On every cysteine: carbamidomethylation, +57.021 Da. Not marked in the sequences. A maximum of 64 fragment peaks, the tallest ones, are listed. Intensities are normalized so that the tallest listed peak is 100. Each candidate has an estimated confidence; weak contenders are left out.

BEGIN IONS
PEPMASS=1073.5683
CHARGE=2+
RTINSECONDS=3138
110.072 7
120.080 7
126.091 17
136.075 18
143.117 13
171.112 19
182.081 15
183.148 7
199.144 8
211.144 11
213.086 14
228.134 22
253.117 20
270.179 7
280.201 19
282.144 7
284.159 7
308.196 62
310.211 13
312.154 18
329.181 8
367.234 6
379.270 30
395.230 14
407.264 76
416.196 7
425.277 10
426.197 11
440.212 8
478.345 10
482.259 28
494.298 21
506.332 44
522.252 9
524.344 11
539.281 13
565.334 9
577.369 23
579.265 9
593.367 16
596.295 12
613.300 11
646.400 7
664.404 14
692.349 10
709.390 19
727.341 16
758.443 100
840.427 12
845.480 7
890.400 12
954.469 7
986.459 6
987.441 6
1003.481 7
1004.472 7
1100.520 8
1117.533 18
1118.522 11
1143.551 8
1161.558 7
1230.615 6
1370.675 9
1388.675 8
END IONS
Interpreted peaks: 182.081 y1 | 253.117 y2 | 758.443 y7 | 845.480 y8 | 228.134 b2 | 440.212 b4 | 539.281 b5 | 709.390 b6 | 840.427 b7 | 954.469 b8 | 1117.533 b9 | 1230.615 b10 | 1388.675 b12 | 522.252 b5-NH3 | 1370.675 b12-H2O | 270.179 int VVA | 282.144 int SPP | 308.196 int PPL | 310.211 int PLV | 312.154 int PDV | 395.230 int SPPL | 407.264 int PPLV | 416.196 int K(+42.01)MN | 426.197 int NPDV | 482.259 int PDVK(+42.01) | 506.332 int PPLVV | 577.369 int PPLVVA | 613.300 int PDVK(+42.01)M | 727.341 int PDVK(+42.01)MN | 126.091 immonium K(ac)-NH3 | 136.075 immonium Y | 143.117 immonium K(ac)
Putative IDs:
#1 INPDVK(+42.01)MNYLASPPLVVAY, near certain, 99%
Modified residues: acetylation on K6; Molecular formula: C100H156N22O28S; Calculated monoisotopic mass: 2145.1180 Da; Error: +1.9 ppm; Share of listed intensity explained: 66%; Backbone bonds with an ion: 12 of 18; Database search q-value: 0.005; Source protein: Aconitate hydratase (sacA, Q7AKF3); Position in protein: 550-568; Precursor neutral mass: 2145.122 Da; Stretches of unproven order: I1-N2, P3-D4, P13-V17

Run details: Material from Streptomyces coelicolor was analysed. Experimental condition: strain: M145; material: mycelium cells; medium: TSB with 50 mM glucose; time: log phase, 2 days. The digest was prepared with trypsin. Spectra from Q Exactive HF-X, fragmentation method HCD.